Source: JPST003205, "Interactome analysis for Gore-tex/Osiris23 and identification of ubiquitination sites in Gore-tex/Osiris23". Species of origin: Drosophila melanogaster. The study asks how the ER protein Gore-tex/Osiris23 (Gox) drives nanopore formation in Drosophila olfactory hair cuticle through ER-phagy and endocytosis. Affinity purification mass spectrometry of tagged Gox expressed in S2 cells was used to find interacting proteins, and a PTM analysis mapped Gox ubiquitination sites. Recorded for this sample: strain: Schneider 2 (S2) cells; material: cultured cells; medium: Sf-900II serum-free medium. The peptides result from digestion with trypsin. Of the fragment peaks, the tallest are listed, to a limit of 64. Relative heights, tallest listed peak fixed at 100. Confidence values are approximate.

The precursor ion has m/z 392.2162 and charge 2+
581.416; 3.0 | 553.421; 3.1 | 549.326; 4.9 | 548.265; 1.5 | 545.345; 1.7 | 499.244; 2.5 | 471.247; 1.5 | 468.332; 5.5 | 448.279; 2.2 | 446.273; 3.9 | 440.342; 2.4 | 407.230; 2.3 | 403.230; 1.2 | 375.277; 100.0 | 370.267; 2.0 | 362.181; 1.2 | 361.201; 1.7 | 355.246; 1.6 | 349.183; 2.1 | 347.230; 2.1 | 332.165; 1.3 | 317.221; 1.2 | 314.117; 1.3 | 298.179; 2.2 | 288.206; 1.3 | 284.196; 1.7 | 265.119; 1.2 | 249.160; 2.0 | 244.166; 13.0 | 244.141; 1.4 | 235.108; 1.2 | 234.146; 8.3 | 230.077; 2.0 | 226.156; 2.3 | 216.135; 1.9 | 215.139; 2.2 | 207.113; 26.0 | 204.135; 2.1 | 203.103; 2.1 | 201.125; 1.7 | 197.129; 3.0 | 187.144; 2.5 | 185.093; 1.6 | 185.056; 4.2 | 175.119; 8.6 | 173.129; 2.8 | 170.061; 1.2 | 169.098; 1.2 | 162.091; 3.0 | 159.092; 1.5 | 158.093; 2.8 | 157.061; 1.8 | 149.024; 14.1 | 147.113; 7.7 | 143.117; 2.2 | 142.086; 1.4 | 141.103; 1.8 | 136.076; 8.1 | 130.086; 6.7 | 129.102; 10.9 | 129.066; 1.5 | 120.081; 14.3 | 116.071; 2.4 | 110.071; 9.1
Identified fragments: 147.113 (y1 +K), 234.146 (y2 +S), 347.230 (y3 +L), 448.279 (y4 +T), 549.326 (y5 +T), 235.108 (b2 +SF), 129.102 (y1-H2O), 130.086 (y1-NH3), 216.135 (y2-H2O), 207.113 (a2), 120.081 (immonium F)
Ranking:
1) SFTTLSK (prob. 98%)
Chemical formula: C35H58N8O12; Share of listed intensity explained: 26%; Bond coverage: 5 of 6; Protein match: Protein slender lobes (sle, Q8INM3); Position in protein: 262-268; Measured neutral mass: 782.418 Da; Order not fixed by the main ion series: S1-F2